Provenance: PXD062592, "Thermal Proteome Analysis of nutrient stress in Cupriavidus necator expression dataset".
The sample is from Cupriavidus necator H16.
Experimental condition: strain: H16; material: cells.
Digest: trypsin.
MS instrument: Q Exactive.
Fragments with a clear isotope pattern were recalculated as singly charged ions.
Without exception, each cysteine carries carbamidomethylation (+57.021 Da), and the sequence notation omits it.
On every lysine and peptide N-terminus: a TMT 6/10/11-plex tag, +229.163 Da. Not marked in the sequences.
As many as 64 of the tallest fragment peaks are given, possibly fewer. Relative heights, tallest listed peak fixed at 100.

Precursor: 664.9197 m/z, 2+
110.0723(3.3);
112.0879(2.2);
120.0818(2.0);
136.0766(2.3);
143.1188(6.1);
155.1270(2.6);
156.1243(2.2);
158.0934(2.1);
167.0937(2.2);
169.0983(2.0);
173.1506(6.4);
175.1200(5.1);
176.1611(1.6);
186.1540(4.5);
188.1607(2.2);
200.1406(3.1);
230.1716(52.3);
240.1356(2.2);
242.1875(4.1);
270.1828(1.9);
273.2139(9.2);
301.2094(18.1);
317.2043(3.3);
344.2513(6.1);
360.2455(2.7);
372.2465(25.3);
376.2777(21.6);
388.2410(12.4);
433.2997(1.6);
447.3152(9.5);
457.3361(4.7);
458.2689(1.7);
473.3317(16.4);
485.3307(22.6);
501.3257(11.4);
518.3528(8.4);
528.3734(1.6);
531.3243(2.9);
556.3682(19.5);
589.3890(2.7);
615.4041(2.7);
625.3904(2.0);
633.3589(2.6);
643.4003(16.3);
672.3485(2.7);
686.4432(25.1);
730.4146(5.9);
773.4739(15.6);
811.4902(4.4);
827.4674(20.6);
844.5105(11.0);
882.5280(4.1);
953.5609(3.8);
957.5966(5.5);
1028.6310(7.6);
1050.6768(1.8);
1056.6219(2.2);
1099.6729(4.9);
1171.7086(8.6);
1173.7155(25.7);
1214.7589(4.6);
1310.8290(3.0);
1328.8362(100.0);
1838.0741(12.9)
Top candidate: AALASPAAAK - 99%
Precursor mass error: +1.4 ppm
Share of listed intensity explained: 69%
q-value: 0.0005
Protein match: Phasin (phaP2, Q7WXD2)
Protein positions: 179-188
Stretches of unproven order: none
Matched peaks:
internal PA	169.0983
cleaved tag	230.1716
internal PAA	240.1356
a1	273.2139
b1	301.2094
a2	344.2513
b2	372.2465
y1	376.2777
y2	447.3152
a3	457.3361
b3	485.3307
y3-NH3	501.3257
y3	518.3528
a4	528.3734
b4	556.3682
y4	589.3890
a5	615.4041
b5-H2O	625.3904
b5	643.4003
y5	686.4432
y6	773.4739
b7	811.4902
y7	844.5105
b8	882.5280
b9	953.5609
y8	957.5966
y9	1028.6310
precursor	1328.8362